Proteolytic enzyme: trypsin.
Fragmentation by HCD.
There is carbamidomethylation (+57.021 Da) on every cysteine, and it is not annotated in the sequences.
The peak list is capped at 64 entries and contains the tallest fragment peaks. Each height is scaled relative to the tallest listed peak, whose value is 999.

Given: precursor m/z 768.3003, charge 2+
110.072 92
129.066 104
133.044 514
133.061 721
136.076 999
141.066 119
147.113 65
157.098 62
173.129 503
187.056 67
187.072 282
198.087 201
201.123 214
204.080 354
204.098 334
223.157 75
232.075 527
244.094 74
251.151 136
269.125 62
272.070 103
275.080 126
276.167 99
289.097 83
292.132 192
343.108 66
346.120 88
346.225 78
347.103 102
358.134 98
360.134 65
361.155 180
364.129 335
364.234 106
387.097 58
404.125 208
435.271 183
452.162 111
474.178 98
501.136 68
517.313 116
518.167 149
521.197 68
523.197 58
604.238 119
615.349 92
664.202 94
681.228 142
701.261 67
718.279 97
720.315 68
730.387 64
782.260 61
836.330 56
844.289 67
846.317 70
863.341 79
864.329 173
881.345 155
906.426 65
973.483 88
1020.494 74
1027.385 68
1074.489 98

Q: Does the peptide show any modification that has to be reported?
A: No, none to report.

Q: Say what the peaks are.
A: 133.044: immonium C(cam), 133.061: y1, 136.076: immonium Y, 173.129: a2, 187.072: y2-NH3, 201.123: b2, 204.080: internal CA-CO, 204.098: y2, 232.075: internal CA, 244.094: internal NE, 275.080: internal CN, 289.097: internal QC, 346.120: y3-H2O, 347.103: y3-NH3, 358.134: internal NEN, 360.134: internal QCA, 361.155: b3, 364.129: y3, 404.125: internal CNE, 452.162: internal YQC, 474.178: y4-H2O, 518.167: internal CNEN, 521.197: internal NENY, 523.197: internal YQCA, 604.238: b5, 701.261: b6-NH3, 718.279: b6, 863.341: b7-H2O, 864.329: b7-NH3, 881.345: b7, 1027.385: b8-NH3

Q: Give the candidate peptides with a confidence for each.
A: TVCNENYYQCAN [99%]

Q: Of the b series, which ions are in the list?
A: b2, b3, b5, b6 and b7.

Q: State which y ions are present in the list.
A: y1, y2 and y3.

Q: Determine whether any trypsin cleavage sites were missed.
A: Missed cleavages: none.

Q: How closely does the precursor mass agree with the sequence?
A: +2.8 ppm, based on a calculated m/z of 768.2981.